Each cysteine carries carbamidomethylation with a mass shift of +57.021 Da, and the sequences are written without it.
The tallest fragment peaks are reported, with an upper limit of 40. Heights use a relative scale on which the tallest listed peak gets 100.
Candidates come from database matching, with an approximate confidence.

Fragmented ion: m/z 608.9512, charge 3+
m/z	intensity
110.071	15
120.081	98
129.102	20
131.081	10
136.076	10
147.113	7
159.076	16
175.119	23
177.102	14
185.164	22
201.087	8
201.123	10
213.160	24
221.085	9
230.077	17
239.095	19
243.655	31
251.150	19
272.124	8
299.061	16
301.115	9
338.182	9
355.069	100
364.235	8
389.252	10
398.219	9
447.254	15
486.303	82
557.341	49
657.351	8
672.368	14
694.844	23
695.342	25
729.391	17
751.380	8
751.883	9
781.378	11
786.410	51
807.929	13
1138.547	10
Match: ASSDVM(ox)LN(deam)GFGGDAPTLR
Chance of being right: 80%
Measured neutral mass: 1823.832 Da
Assigned peaks:
120.081 immonium F
131.081 a2
159.076 b2
175.119 y1
230.077 internal GGD
243.655 y4++
301.115 internal GGDA
389.252 y3
486.303 y4
557.341 y5
672.368 y6
729.391 y7
786.410 y8

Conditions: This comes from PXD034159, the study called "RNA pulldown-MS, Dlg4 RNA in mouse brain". The sample comes from Mus musculus. Sample conditions: material: brain lysate; extract: RNA pulldown eluate (biotin elution). enzyme=trypsin. Mass spectrometer: Q Exactive HF.